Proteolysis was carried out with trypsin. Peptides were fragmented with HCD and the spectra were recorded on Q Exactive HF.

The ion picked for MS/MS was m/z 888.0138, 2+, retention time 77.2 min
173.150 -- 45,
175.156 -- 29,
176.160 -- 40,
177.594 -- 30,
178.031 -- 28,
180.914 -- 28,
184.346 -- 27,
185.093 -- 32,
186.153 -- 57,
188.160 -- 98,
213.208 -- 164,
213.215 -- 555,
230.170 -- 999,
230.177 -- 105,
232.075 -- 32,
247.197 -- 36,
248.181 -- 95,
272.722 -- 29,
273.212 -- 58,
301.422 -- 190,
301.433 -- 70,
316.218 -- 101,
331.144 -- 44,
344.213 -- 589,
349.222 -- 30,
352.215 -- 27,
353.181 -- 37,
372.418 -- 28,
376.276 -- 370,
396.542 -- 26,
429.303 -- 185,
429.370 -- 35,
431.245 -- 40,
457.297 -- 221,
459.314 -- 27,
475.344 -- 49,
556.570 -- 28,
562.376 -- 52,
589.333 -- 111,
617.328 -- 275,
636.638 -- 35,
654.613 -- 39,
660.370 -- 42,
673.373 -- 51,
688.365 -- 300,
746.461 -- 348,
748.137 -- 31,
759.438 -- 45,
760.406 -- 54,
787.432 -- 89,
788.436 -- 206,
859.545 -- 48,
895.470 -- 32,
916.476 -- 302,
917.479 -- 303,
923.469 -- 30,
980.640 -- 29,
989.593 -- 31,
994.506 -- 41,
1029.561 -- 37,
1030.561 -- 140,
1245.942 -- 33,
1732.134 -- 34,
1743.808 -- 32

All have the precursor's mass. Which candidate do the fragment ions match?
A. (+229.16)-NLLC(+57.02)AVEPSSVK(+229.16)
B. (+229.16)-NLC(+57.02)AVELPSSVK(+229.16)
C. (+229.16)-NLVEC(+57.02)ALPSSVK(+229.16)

Best fit: B
In terms of matched b and y ions, the counts are 7 for A, 12 for B and 9 for C.

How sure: confident
Annotation:
ion	m/z
int PS	185.093
whole tag	230.170
int C(+57.02)A	232.075
a1	316.218
int C(+57.02)AV	331.144
b1	344.213
y1	376.276
a2	429.303
b2	457.297
y2	475.344
y3	562.376
a3	589.333
b3	617.328
a4	660.370
b4	688.365
y5	746.461
a5	759.438
b5	787.432
y6	859.545
b6	916.476
b6+i	917.479
b7	1029.561